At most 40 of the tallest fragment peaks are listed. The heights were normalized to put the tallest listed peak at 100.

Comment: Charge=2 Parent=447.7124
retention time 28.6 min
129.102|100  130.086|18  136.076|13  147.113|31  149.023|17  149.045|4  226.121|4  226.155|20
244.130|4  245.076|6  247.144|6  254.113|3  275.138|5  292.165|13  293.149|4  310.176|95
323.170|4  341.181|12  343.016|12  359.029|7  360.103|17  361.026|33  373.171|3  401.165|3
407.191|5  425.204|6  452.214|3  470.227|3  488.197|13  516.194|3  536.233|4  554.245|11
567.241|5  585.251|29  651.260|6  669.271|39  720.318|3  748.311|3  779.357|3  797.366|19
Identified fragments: 147.11 (y_1), 310.18 (y_2), 425.20 (y_3), 554.25 (y_4), 669.27 (y_5), 797.37 (y_6), 226.16 (b_2), 341.18 (b_3), 470.23 (b_4), 585.25 (b_5), 748.31 (b_6), 129.10 (y_1-H2O), 130.09 (y_1-NH3), 292.17 (y_2-H2O), 293.15 (y_2-NH3), 407.19 (y_3-H2O), 536.23 (y_4-H2O), 651.26 (y_5-H2O), 779.36 (y_6-H2O), 323.17 (b_3-H2O), 452.21 (b_4-H2O), 567.24 (b_5-H2O), 720.32 (a_6), 244.13 (KD internal), 245.08 (DE internal), 360.10 (DED internal), 373.17 (KDE internal), 488.20 (KDED internal), 136.08 (Y immonium)
Call: PKDEDYK - high
Modified residues: none
Precursor mass error: -3.1 ppm
Intensity explained: 84%
Bonds covered: 6 of 6
From protein: Heterogeneous nuclear ribonucleoprotein U (HNRNPU, Q00839)

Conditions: Sample source (organism): Homo sapiens. Fragmentation = HCD.